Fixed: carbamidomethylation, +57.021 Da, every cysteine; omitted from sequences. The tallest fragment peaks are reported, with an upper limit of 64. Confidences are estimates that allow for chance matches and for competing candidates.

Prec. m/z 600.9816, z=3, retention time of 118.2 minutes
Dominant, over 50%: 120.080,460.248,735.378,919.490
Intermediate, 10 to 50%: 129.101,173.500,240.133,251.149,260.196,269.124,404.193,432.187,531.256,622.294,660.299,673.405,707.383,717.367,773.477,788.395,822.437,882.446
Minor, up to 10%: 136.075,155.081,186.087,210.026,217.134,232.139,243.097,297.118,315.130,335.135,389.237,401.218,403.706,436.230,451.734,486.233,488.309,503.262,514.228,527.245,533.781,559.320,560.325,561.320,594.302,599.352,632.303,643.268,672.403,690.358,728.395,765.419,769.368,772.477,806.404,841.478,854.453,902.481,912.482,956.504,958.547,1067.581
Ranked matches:
1. LHGQEGLFPGNYVEKI: almost certain
Calculated monoisotopic mass: 1799.9206 Da
Precursor error: +1.3 ppm
Explained intensity: 68%
Order not shown by the fragments: L1-H2, G3-Q4, E5-G6, N11-Y12, K15-I16
Fragment ions:
260.196 y2
389.237 y3
488.309 y4
765.419 y6
822.437 y7
919.490 y8
460.248 y8++
533.781 y9++
251.149 b2
436.230 b4
622.294 b6
735.378 b7
882.446 b8
451.734 y8-NH3++
717.367 b7-H2O
594.302 a6
707.383 a7
854.453 a8
155.081 int(PG)
186.087 int(GQ)
269.124 int(PGN)
297.118 int(GQE-H2O)
315.130 int(GQE)
335.135 int(GNY)
432.187 int(PGNY)
531.256 int(PGNYV)
660.299 int(PGNYVE)
120.080 imm F
136.075 imm Y

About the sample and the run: Sample: Mus musculus. The study asks why tumor-associated macrophages cross-present antigens poorly, linking this to hyperactive lysosomal cysteine protease activity, and tests a lysosome-targeted DNA nanodevice (E64-DNA) that inhibits these proteases in mouse tumor models. Proteomics compared whole-cell lysates of M1 and M2 bone marrow-derived macrophages and sorted M1-like and M2-like tumor-associated macrophages. Proteolysis was carried out with trypsin. Acquired on Orbitrap Fusion Lumos with HCD.